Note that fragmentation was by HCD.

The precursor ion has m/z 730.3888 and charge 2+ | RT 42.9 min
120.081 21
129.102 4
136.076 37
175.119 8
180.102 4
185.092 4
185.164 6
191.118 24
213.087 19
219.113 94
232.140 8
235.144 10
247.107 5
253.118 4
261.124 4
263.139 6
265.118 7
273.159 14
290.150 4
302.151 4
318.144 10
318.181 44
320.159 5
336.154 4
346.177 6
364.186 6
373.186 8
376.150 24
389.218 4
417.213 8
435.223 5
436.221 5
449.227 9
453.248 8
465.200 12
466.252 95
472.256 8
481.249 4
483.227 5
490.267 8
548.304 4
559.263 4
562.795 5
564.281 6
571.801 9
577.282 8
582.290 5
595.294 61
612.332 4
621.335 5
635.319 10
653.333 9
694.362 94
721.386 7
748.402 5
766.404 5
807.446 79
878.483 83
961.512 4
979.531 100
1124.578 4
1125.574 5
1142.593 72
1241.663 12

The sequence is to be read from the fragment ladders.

Precursor (2+) at m/z 730.3888: neutral mass 1458.763 Da.

Start at 19.018 (water plus a proton) and follow the y series from the C-terminus:
y1 175.119: +156.101 = R
y2 232.140: +57.021 = G
y4 466.252: +234.112 = a gap that fits A + Y, or F + S, or H + P (order open)
y5 595.294: +129.042 = E
y6 694.362: +99.068 = V
y7 807.446: +113.084 = L/I
y8 878.483: +71.037 = A
y9 979.531: +101.048 = T
y10 1142.593: +163.062 = Y
y11 1241.663: +99.070 = V
From the end of the y ladder to the whole peptide (MH+): 218.11 = a gap that fits A + F (order open)

Reading the b ions from the N-terminus, with a proton (1.007) as the start:
b2 219.113: +218.106 = a gap that fits A + F (order open)
b3 318.181: +99.068 = V
b4 481.249: +163.068 = Y
b5 582.290: +101.041 = T
b6 653.333: +71.043 = A

Reading, N- to C-terminus: {218.106}VYTALVE{234.112}GR (unresolved stretches are given as masses). I and L are not distinguished.

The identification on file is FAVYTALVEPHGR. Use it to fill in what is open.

218.106: FA, 218.106 by calculation
234.112: PH, 234.112 by calculation
The whole peptide comes to 1458.762 Da, against 1458.763 measured.

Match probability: 0.99
Peak annotations:
imm F 120.081
imm Y 136.076
y1 175.119
a2 191.118
b2 219.113
y2 232.140
internal VY-CO 235.144
internal YT-H2O 247.107
internal VY 263.139
internal YT 265.118
internal YTA-H2O 318.144
b3 318.181
internal YTA 336.154
internal VYT-H2O 346.177
internal VYT 364.186
internal AVYT 435.223
y4-NH3 449.227
a4 453.248
y4 466.252
b4 481.249
y9^2+ 490.267
y10-H2O^2+ 562.795
b5-H2O 564.281
y10^2+ 571.801
y5-H2O 577.282
b5 582.290
y5 595.294
y11-H2O^2+ 612.332
y11^2+ 621.335
b6-H2O 635.319
b6 653.333
y6 694.362
precursor-H2O^2+ 721.386
b7-H2O 748.402
y7 807.446
y8 878.483
y9-H2O 961.512
y9 979.531
y10-H2O 1124.578
y10-NH3 1125.574
y10 1142.593
y11 1241.663